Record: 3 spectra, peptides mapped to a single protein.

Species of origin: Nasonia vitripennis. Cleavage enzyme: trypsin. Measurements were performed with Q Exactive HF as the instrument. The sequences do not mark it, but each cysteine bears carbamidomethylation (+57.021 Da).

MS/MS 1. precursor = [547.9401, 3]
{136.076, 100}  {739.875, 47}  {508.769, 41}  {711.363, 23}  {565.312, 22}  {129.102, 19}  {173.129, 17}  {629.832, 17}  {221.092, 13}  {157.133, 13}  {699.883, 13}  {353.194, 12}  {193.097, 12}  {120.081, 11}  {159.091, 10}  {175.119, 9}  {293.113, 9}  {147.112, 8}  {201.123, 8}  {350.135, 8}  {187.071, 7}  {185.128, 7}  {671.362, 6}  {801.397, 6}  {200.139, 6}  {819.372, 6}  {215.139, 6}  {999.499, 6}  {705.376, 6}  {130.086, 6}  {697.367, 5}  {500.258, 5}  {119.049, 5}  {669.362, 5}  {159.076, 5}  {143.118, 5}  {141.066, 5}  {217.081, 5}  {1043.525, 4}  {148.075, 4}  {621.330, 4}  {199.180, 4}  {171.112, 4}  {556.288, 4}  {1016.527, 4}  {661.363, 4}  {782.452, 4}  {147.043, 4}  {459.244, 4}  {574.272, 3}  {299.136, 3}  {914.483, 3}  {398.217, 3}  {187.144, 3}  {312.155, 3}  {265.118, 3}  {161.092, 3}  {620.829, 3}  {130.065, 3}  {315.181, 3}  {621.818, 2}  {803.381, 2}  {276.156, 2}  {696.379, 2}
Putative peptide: YGYEIPVDTLCRR
Posterior probability: 0.99
Peak assignments: {"175.119": "y1", "705.376": "y5", "353.194": "y5++", "1016.527": "y8", "508.769": "y8++", "565.312": "y9++", "629.832": "y10++", "711.363": "y11++", "739.875": "y12++", "221.092": "b2", "803.381": "y6-NH3", "999.499": "y8-NH3", "500.258": "y8-NH3++", "620.829": "y10-H2O++", "193.097": "a2", "187.144": "internal TL-CO", "215.139": "internal TL", "217.081": "internal DT", "265.118": "internal YE-CO", "293.113": "internal YE", "312.155": "internal PVD", "350.135": "internal GYE", "136.076": "imm. Y", "621.330": "y10-H2O++ isotope"}

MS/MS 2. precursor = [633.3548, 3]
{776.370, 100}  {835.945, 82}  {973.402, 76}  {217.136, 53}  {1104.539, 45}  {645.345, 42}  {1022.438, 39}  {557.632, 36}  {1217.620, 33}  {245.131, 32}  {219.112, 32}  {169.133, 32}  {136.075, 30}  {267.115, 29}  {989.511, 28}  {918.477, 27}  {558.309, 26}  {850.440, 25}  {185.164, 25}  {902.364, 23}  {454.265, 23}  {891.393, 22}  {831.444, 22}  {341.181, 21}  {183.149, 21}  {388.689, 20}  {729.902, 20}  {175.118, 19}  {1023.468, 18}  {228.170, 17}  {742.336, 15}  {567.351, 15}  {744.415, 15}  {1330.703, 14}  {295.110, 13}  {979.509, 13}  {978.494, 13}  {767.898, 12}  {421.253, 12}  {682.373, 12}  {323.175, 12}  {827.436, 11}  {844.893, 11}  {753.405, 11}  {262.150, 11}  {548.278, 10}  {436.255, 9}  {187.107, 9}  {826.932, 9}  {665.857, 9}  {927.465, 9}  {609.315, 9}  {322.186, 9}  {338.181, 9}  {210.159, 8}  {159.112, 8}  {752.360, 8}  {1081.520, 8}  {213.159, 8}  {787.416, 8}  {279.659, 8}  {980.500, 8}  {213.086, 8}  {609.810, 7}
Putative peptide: KVPDKLLDASSVSHVFR
Posterior probability: 0.99
Peak assignments: {"175.118": "y1", "322.186": "y2", "421.253": "y3", "558.309": "y4", "279.659": "y4++", "645.345": "y5", "323.175": "y5++", "744.415": "y6", "831.444": "y7", "918.477": "y8", "989.511": "y9", "1104.539": "y10", "1217.620": "y11", "609.315": "y11++", "1330.703": "y12", "665.857": "y12++", "729.902": "y13++", "787.416": "y14++", "835.945": "y15++", "557.632": "y15+++", "228.170": "b2", "826.932": "y15-H2O++", "827.436": "y15-NH3++", "210.159": "b2-H2O", "341.181": "internal PDK", "454.265": "internal PDKL", "567.351": "internal PDKLL", "682.373": "internal PDKLLD"}

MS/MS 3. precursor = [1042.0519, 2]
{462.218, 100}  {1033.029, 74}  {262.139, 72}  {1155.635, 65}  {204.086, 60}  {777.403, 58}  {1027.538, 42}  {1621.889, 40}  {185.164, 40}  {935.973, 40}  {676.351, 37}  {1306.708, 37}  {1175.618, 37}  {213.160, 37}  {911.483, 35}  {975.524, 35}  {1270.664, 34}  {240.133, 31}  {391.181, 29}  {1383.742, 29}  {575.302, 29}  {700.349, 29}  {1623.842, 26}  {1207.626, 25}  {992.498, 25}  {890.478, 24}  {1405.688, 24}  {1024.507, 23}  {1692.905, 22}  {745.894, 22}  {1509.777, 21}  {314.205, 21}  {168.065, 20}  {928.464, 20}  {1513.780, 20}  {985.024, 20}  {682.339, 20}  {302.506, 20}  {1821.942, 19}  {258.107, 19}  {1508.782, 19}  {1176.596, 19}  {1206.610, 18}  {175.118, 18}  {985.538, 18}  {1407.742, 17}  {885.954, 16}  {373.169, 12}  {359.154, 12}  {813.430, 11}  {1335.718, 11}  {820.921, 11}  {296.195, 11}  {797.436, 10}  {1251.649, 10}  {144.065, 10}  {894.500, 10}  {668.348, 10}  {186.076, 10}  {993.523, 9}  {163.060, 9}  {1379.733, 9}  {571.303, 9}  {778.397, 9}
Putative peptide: VLTEQEIDKHLTTIAEKD
Posterior probability: 0.99
Peak assignments: {"262.139": "y2", "391.181": "y3", "462.218": "y4", "575.302": "y5", "676.351": "y6", "777.403": "y7", "890.478": "y8", "1027.538": "y9", "1155.635": "y10", "1270.664": "y11", "1383.742": "y12", "820.921": "y14++", "935.973": "y16++", "992.498": "y17++", "213.160": "b2", "314.205": "b3", "571.303": "b5", "700.349": "b6", "813.430": "b7", "928.464": "b8", "1306.708": "b11", "1407.742": "b12", "1508.782": "b13", "1621.889": "b14", "1692.905": "b15", "1821.942": "b16", "911.483": "b16++", "975.524": "b17++", "373.169": "y3-H2O", "1623.842": "y14-NH3", "296.195": "b3-H2O", "682.339": "b6-H2O", "1175.618": "b10-H2O", "1176.596": "b10-NH3", "745.894": "b13-H2O++", "185.164": "a2", "1033.029": "prec-H2O++", "258.107": "internal EQ", "359.154": "internal TEQ", "1509.777": "b13 isotope"}

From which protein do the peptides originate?
Proteasome subunit alpha type (100118195, A0A7M7G8I1).

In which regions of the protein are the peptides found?
KVPDKLLDASSVSHVFR (55-71), YGYEIPVDTLCRR (105-117), VLTEQEIDKHLTTIAEKD (229-246).

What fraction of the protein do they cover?
20% of the sequence (48 out of 246 residues).